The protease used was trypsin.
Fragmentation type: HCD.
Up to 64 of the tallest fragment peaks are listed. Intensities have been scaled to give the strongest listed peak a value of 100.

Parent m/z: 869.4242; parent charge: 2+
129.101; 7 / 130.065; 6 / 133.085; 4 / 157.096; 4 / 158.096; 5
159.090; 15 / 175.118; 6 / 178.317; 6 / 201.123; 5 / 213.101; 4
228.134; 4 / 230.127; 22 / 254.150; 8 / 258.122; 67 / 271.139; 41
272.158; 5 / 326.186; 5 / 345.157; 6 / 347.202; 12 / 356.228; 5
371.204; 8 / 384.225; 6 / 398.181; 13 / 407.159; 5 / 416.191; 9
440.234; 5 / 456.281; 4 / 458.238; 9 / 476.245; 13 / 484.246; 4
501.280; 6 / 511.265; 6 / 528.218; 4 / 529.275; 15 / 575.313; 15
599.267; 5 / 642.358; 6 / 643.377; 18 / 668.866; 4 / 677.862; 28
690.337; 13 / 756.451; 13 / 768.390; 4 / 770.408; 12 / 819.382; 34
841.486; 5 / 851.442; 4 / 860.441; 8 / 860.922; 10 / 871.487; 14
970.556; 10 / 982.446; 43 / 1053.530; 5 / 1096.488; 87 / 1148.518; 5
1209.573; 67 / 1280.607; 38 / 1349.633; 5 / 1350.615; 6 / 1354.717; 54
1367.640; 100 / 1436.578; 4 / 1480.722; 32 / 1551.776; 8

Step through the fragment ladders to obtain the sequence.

From precursor m/z 869.4242 and charge 2+, the neutral mass comes to 1736.834 Da.

y-ion series, C-terminus onward, starting at 19.018 (water plus a proton):
y1 175.118: +156.100 = R
y3 347.202: +172.084 = a mass that would fit A + T
y4 476.245: +129.043 = E
y5 575.313: +99.068 = V
y6 690.337: +115.024 = D
y7 819.382: +129.045 = E
y8 982.446: +163.064 = Y
y9 1096.488: +114.042 = N
y10 1209.573: +113.085 = L/I
y11 1280.607: +71.034 = A
y12 1367.640: +87.033 = S
y13 1480.722: +113.082 = L/I
Delta (MH+ - last y): 257.12 = a mass that would fit A + W, or E + K, or E + Q

b series, N-terminal residue first, counted from a proton (1.007):
b2 258.122: +257.115 = a mass that would fit A + W, or E + Q
b3 371.204: +113.082 = L/I
b4 458.238: +87.034 = S
b5 529.275: +71.037 = A
b6 642.358: +113.083 = L/I

Reading, N- to C-terminus: <257.115>LSALNYEDVE<172.084>R (unresolved stretches are given as masses). L = Leu or Ile.

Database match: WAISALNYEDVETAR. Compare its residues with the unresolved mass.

WA weighs 257.116, for the gap of 257.115.
TA weighs 172.085, for the gap of 172.084.
The peptide's calculated mass is 1736.837 Da.

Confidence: very strong, 99%
Ion assignments: 159.090 [immonium W], 175.118 [y1], 201.123 [int IS], 228.134 [int LN], 230.127 [a2], 254.150 [int AIS-H2O], 258.122 [b2], 272.158 [int AIS], 347.202 [y3], 371.204 [b3], 458.238 [b4], 476.245 [y4], 501.280 [a5], 511.265 [b5-H2O], 529.275 [b5], 575.313 [y5], 642.358 [b6], 690.337 [y6], 819.382 [y7], 982.446 [y8], 1096.488 [y9], 1209.573 [y10], 1280.607 [y11], 1349.633 [y12-H2O], 1350.615 [y12-NH3], 1367.640 [y12], 1480.722 [y13]